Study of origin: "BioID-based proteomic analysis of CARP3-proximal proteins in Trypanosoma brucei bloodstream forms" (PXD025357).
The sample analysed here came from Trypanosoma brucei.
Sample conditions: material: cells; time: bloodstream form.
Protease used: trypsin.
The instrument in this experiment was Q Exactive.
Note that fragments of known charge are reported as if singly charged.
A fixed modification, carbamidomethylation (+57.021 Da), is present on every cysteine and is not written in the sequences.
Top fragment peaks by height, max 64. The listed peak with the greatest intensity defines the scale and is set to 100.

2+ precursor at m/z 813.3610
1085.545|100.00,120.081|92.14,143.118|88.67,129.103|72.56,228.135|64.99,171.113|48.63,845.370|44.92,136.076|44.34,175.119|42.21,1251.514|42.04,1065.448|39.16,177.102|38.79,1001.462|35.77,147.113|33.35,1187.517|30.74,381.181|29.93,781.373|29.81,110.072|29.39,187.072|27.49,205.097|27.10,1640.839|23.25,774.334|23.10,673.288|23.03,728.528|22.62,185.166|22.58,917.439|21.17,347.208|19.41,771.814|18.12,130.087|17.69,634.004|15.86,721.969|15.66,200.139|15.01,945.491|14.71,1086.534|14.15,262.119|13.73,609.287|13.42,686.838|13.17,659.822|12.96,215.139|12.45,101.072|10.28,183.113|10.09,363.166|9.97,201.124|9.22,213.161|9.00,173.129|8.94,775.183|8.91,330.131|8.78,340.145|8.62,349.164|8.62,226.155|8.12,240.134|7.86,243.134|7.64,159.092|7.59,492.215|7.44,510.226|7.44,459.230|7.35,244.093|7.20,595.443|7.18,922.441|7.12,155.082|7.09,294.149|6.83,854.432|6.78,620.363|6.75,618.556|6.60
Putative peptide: AVGFGEGYATYESM(+15.99)K
Chance of being right: 99%
Calculated monoisotopic mass: 1624.7079 Da
Error: -0.3 ppm
Explained intensity: 63%
Bond coverage: 11 of 14
Observed mass: 1624.707 Da
Fragment assignments: 147.113 [y1]; 294.149 [y2]; 381.181 [y3]; 510.226 [y4]; 673.288 [y5]; 774.334 [y6]; 845.370 [y7]; 1065.448 [y9]; 1251.514 [y11]; 171.113 [b2]; 228.135 [b3]; 129.103 [y1-H2O]; 130.087 [y1-NH3]; 363.166 [y3-H2O]; 492.215 [y4-H2O]; 609.287 [y5-CH4SO]; 781.373 [y7-CH4SO]; 1001.462 [y9-CH4SO]; 1187.517 [y11-CH4SO]; 143.118 [a2]; 200.139 [a3]; 177.102 [GF-CO internal]; 187.072 [GE internal]; 205.097 [GF internal]; 244.093 [GEG internal]; 262.119 [GFG internal]; 120.081 [imm F]; 136.076 [imm Y]